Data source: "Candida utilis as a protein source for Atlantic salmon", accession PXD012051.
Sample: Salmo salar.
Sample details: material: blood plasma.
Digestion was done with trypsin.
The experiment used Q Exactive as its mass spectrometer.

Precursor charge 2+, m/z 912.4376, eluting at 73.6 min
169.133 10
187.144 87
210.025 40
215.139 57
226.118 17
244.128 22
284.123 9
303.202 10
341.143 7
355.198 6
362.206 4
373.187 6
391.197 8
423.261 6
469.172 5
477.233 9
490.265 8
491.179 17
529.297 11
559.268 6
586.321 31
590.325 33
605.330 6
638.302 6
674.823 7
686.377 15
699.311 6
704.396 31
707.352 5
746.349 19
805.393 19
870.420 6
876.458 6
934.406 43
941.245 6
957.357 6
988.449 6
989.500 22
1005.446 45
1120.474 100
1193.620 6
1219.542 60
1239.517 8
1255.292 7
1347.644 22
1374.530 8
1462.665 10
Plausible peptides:
- TLFDKVDAGMC(cam)GPEGVK, 0.99
Modifications: carbamidomethylation on C11; Error: +0.7 ppm; Intensity explained: 68%; From protein: Hemopexin (hpxa, A0A1S3PQV6); Protein positions: 395-411; Protein's organism: Salmo salar; Neutral mass: 1822.861 Da; Peptide ends: one end was not made by the enzyme
Identified fragments:
187.144,a(2)
215.139,b(2)
244.128,internal-DK
284.123,internal-GPE
303.202,y(3)
341.143,internal-GPEG
362.206,b(3)
391.197,internal-FDK
477.233,b(4)
490.265,internal-FDKV
529.297,y(5)
586.321,y(6)
605.330,b(5)
704.396,b(6)
746.349,y(7)
934.406,y(9)
1005.446,y(10)
1120.474,y(11)
1219.542,y(12)
1347.644,y(13)
1462.665,y(14)